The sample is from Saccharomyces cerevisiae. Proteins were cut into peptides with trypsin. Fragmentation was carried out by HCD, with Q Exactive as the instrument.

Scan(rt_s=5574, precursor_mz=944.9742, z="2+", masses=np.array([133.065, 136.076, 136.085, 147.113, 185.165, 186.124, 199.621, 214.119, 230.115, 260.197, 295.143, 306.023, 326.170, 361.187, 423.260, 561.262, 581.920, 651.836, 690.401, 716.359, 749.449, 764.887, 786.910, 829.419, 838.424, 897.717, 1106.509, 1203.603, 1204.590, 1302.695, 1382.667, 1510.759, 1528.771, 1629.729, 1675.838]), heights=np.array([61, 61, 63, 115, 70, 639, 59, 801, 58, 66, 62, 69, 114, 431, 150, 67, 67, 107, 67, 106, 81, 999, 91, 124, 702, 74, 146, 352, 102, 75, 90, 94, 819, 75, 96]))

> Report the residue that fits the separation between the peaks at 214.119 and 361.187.
Delta = 147.068; match: phenylalanine (F) (residue mass 147.068).

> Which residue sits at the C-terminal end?
Lysine [K].

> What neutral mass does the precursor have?
The value is 1887.934 Da, the product of (m/z − 1.00728) and 2.

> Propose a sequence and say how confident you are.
{"NVFPEVSDHDVNIYLK": "secure, 99%"}

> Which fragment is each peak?
764.887: y13++, 1528.771: y13, 214.119: b2, 838.424: y14++, 186.124: a2, 361.187: b3, 1203.603: y10, 423.260: y3, 829.419: y14-H2O++, 147.113: y1, 326.170: internal PEV, 651.836: y11++, 716.359: y12++, 1675.838: y14, 1510.759: y13-H2O, 749.449: y6, 260.197: y2, 136.076: Imm-Y

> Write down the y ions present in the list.
y1, y2, y3, y6, y10, y11, y12, y13 and y14.

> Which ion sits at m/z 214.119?
mz=214.119; ion=b2; description=the first 2 residues (NV), charge 1+

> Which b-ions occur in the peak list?
b2 and b3.

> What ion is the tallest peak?
m/z 764.887 is assigned as y13++, that is, the last 13 residues (PEVSDHDVNIYLK), charge 2+.